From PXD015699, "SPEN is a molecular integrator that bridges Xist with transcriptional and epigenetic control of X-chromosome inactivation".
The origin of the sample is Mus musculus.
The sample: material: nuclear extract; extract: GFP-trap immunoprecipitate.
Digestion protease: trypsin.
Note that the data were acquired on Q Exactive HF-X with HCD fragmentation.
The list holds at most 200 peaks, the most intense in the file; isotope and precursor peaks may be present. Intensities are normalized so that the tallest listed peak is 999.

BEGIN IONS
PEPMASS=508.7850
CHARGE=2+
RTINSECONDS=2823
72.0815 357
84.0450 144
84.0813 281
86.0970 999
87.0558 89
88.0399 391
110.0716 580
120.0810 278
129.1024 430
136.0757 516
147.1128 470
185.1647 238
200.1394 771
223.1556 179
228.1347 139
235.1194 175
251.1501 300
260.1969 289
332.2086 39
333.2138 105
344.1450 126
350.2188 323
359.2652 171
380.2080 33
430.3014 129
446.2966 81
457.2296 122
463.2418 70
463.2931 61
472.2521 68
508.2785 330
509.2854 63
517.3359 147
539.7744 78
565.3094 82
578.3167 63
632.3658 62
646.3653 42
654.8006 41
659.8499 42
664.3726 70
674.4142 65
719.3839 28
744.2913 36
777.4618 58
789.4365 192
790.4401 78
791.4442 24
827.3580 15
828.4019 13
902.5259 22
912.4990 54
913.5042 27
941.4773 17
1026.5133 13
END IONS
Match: NLDEVLVSK 0.99
Modified residues: none
Molecular formula: C44H77N11O16
Theoretical neutral mass: 1015.5550 Da
Matched intensity: 51%
Bond coverage: 6 of 8
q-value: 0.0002
Observed mass: 1015.555 Da
Residues the ladder does not order: E4-V5, V7-S8
Fragment matches: 147.1128 is y1 +K, 333.2138 is y3 +VS, 446.2966 is y4 +L, 674.4142 is y6 +EV, 789.4365 is y7 +D, 902.5259 is y8 +L, 228.1347 is b2 +NL, 129.1024 is y1-H2O, 87.0558 is a1, 200.1394 is a2, 344.1450 is internal DEV, 457.2296 is internal LDEV, 72.0815 is immonium V, 84.0450 is immonium E-H2O, 84.0813 is immonium K-NH3, 86.0970 is immonium L/I, 88.0399 is immonium D, 790.4401 is y7 isotope, 791.4442 is y7 2nd isotope